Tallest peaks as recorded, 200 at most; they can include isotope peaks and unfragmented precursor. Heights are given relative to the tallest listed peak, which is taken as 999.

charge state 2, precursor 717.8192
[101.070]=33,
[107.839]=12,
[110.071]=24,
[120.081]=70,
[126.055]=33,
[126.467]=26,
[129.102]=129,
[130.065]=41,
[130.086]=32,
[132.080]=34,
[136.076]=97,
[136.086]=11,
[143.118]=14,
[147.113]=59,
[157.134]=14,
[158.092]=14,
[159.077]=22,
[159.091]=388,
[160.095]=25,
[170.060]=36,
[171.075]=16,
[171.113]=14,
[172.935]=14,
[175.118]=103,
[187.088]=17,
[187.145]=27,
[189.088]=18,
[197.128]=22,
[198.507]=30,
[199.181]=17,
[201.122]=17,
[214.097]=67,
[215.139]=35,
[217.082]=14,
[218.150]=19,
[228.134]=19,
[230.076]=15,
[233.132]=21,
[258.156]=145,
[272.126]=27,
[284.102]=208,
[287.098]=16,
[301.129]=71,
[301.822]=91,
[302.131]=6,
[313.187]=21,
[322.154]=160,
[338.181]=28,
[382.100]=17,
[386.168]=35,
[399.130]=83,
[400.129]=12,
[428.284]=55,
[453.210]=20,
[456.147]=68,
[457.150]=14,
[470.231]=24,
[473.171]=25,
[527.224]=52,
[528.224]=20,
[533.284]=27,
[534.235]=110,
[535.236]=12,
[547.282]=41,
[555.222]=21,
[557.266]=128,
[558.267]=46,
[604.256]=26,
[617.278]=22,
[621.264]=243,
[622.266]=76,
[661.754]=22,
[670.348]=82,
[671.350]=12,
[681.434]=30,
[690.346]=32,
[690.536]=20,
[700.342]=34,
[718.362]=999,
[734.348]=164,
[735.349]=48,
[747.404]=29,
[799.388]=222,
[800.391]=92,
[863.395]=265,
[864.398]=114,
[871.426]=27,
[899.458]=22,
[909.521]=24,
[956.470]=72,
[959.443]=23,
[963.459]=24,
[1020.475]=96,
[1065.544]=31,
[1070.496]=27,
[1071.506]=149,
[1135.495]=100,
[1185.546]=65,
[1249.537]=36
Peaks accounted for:
ion	m/z
y1 +R	175.118
y2 +M(ox)	322.154
y4 +PD	534.235
y5 +S	621.264
y6 +I	734.348
y7 +E	863.395
b2 +WN	301.129
y1-17	158.092
y2-64	258.156
y4-64	470.231
y5-64	557.266
y6-64	670.348
y7-64	799.388
b2-17	284.102
b3-17	399.130
b4-17	456.147
b5-17	555.222
DGV internal	272.126
NDG internal	287.098
NDGV internal	386.168
immonium W	159.091
immonium W isotope	160.095
b2 isotope	302.131
b3-17 isotope	400.129
b4-17 isotope	457.150
y4 isotope	535.236
y5-64 isotope	558.267
y5 isotope	622.266
y6-64 isotope	671.350
y6 isotope	735.349
y7-64 isotope	800.391
y7 isotope	864.398
Candidate peptides:
1) WNDGVEISPDM(ox)R (0.99)
Mass error: -0.5 ppm
Bond coverage: 7 of 11
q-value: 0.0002
Species: Sordaria macrospora
Precursor neutral mass: 1433.624 Da
Order taken from the database: W1-N2, D3-V5, P9-D10

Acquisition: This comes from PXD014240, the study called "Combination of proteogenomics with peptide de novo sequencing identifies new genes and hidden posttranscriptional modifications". The sample originates from Sordaria macrospora. The sample: strain: R19027 (wild type); genotype: wild type; genome: PRJNA391581; material: mycelium; time: 7 days; medium: BMM liquid medium; method: trypsin digestion, pH 8. Cleavage enzyme: trypsin.